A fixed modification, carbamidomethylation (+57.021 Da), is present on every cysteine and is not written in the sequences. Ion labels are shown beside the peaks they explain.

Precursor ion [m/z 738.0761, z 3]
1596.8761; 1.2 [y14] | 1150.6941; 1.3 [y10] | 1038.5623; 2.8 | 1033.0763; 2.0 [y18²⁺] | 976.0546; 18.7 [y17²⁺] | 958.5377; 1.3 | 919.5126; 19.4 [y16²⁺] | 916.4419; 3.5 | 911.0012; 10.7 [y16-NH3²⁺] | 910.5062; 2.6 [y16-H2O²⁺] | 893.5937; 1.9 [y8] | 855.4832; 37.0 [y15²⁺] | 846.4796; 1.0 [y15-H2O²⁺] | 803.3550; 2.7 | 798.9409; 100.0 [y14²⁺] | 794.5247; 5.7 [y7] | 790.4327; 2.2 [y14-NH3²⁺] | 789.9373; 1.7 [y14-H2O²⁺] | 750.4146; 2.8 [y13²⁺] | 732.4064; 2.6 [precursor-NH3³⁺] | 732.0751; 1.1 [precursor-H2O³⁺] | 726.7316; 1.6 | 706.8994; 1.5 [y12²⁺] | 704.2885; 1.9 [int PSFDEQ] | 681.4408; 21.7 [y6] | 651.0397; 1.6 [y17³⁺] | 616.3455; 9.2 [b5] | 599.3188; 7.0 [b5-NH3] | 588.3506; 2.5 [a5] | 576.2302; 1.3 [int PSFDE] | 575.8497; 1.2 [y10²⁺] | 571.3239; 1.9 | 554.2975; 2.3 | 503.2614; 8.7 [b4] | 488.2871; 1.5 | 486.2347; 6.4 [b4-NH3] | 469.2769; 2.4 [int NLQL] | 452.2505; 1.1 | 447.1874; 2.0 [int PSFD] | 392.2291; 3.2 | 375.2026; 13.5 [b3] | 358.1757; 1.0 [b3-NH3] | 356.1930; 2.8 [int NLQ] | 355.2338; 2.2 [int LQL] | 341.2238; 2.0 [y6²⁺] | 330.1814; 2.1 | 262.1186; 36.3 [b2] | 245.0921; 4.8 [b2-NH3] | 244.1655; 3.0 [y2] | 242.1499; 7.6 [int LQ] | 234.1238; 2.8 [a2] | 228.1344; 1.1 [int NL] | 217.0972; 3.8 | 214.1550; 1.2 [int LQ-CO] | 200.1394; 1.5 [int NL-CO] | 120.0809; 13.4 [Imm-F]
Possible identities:
1. FNLQLPSFDEQVIPARLPK: firm
Modified residues: none
Elemental formula: C103H162N26O28
Precursor mass error: +0.6 ppm
Share of listed intensity explained: 93%
Observed mass: 2211.206 Da

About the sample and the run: Sample conditions: run type: standard. Tandem mass spectra were obtained by HCD. Sample: chemically synthesised peptides.